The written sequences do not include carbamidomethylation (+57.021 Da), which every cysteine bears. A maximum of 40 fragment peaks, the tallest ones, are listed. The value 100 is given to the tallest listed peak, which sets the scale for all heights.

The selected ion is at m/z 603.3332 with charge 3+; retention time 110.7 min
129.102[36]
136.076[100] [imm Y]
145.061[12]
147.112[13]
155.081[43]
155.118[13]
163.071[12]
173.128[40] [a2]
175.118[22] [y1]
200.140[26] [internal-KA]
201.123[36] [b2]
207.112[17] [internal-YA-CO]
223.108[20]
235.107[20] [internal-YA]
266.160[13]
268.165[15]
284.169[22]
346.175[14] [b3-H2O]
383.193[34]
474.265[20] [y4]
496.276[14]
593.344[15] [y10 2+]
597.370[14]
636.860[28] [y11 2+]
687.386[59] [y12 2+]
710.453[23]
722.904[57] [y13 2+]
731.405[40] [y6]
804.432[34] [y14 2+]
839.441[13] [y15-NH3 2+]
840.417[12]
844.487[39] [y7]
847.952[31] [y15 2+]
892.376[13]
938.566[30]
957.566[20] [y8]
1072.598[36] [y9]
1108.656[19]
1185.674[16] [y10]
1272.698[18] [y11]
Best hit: LSYATSLDLLEKAVER
Certainty: 99%
Runners-up: none in contention
Modifications: none
Chemical formula: C80H134N20O27
Error: +2.8 ppm
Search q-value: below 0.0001
Source protein: Aminotransferase (BATR1942_09045, A0ABM5LXR9)
Organism: Bacillus atrophaeus
Stretches of unproven order: E11-K12, A13-E15

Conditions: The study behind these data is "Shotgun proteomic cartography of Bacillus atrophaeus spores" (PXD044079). The sample was taken from Bacillus atrophaeus ATCC 9372. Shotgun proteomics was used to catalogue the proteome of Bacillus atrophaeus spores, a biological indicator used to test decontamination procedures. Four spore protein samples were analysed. Sample details: strain: ATCC 9372; material: spores; extract: SDS-PAGE single band, trypsin digest. Digested with trypsin. The peptides were measured on Q Exactive HF.